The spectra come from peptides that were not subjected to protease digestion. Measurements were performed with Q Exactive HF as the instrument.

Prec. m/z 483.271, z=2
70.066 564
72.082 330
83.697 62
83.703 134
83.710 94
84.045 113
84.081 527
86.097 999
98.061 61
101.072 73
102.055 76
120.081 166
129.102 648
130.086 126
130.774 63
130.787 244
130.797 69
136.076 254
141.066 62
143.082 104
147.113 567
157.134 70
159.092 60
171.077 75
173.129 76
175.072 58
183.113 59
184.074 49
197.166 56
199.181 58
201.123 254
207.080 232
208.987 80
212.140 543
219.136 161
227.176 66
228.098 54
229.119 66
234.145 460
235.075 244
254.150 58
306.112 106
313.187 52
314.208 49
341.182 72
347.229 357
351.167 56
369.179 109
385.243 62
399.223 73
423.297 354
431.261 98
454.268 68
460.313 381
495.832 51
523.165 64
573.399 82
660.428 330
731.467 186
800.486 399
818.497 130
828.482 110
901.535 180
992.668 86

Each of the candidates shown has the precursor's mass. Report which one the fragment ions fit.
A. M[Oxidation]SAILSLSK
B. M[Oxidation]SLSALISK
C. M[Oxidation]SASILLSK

Final answer: C, M[Oxidation]SASILLSK.

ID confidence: 0.99
Matched peaks: imm. K-NH3 = 84.081, imm. L/I = 86.097, y1-H2O = 129.102, y1-NH3 = 130.086, y1 = 147.113, b2-CH4SO = 171.077, a2 = 207.080, y2 = 234.145, b2 = 235.075, b3 = 306.112, internal SIL = 314.208, y3 = 347.229, internal ASIL = 385.243, y4 = 460.313, y5 = 573.399, y6 = 660.428, y7 = 731.467, y8-H2O = 800.486, y8 = 818.497